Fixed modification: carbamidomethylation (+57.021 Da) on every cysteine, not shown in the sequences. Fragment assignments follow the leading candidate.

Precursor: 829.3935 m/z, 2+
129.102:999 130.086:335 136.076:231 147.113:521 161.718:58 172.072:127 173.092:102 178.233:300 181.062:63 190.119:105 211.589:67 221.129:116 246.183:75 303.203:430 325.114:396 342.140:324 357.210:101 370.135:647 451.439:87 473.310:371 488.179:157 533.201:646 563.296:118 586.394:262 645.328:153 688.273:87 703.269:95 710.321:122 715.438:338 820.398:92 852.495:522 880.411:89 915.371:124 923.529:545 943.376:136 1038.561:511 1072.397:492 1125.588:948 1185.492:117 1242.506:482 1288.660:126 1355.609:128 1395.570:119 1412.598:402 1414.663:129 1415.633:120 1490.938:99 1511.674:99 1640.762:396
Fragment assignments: y1 +K (147.113), y2 +V (246.183), y3 +G (303.203), y5 +GL (473.310), y6 +L (586.394), y7 +E (715.438), y8 +H (852.495), y9 +A (923.529), y10 +D (1038.561), y11 +S (1125.588), y11++ (563.296), y12 +Y (1288.660), b4 (370.135), b5 +Y (533.201), b10 (1072.397), b11 +L (1185.492), b12 +G (1242.506), b13 +L (1355.609), b14 +G (1412.598), b15 +V (1511.674), y1-H2O (129.102), y1-NH3 (130.086), b2-H2O (181.062), b14-NH3 (1395.570), a4 (342.140), precursor-H2O++ (820.398), internal GN (172.072), Y immonium (136.076)
ID: (pyro)-QSGNYSDAHELGLGVK (firm, 99%)
PTMs: cyclisation to pyroglutamate on the N-terminus
Elemental formula: C71H108N20O26
Mass error: -1.2 ppm
Bond coverage: 12 of 15
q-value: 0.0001
Measured neutral mass: 1656.772 Da

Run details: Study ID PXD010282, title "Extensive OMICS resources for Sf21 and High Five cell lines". Species listed for the study: Spodoptera frugiperda and Trichoplusia ni. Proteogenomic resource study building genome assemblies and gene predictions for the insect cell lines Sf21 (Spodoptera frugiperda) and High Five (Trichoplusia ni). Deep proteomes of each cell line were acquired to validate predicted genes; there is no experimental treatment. Sample conditions: strain: High Five; material: cells; extract: tryptic peptides, high pH reversed-phase prefractionated; method: MaxQuant Andromeda peak list, HCD FTMS. Enzyme used for proteolysis: trypsin. Processing: isotope clusters collapsed and converted to charge 1; other peaks left as measured.